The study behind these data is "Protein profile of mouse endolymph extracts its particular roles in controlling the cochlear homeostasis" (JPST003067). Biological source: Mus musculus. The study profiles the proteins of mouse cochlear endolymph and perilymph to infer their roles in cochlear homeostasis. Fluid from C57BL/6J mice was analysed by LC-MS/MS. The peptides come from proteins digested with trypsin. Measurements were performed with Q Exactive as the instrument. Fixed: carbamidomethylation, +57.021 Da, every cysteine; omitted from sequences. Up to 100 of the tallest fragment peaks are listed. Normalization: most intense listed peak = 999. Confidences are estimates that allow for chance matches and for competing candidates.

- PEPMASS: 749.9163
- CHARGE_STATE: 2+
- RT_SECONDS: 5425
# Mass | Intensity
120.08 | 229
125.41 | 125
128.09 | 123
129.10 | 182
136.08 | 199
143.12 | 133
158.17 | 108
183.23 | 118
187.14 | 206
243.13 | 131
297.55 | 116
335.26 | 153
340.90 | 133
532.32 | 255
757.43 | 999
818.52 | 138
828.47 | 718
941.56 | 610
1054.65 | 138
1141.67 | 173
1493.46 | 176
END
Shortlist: {"LEDSLLAPQPFLR": 0.99}
Modified residues: none | Calculated monoisotopic mass: 1497.8191 Da | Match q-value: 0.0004 | From protein: Leucine-rich HEV glycoprotein (Lrg1, Q91XL1) | Protein's organism: Mus musculus | Observed mass: 1497.818 Da
Annotation: F immonium (120.08); b2 (243.13); y4 (532.32); y6 (757.43); y7 (828.47); y8 (941.56); y9 (1054.65); y10 (1141.67)